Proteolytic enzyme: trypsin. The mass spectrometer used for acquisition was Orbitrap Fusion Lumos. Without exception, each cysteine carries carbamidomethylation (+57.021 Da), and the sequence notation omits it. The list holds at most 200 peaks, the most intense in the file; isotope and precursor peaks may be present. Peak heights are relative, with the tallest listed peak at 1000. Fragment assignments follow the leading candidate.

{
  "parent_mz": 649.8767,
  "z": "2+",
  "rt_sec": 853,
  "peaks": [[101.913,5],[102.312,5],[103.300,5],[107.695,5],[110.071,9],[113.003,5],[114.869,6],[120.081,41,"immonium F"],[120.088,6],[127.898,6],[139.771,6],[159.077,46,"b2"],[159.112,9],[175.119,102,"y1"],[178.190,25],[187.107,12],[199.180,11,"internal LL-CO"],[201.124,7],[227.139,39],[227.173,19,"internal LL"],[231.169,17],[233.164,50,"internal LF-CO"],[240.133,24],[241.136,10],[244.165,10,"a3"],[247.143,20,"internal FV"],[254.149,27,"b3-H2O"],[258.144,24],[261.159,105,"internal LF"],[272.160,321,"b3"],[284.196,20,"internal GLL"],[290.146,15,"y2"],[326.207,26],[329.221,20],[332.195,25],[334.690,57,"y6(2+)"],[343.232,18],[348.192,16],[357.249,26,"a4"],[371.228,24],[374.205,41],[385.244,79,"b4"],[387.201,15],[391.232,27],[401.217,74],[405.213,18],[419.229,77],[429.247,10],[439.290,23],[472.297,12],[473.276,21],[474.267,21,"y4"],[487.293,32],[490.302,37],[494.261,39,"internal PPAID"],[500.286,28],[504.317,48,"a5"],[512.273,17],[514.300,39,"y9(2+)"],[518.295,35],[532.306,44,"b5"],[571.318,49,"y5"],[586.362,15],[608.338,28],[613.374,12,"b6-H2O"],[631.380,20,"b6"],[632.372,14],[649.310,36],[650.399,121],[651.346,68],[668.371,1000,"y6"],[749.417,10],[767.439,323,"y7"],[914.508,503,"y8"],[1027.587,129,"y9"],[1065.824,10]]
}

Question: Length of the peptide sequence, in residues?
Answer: The peptide has 12 residues.

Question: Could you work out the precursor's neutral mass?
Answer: The calculation (m/z − 1.00728) × 2 returns 1297.739 Da.

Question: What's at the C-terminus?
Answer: R, arginine.

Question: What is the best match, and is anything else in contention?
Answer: TGLLFVPPAIDR
Est. probability: 0.99

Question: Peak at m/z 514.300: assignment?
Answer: mz=514.300; ion=y9(2+); description=the last 9 residues (LFVPPAIDR), charge 2+

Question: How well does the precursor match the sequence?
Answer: We calculate m/z 649.8770, so the error is -0.4 ppm.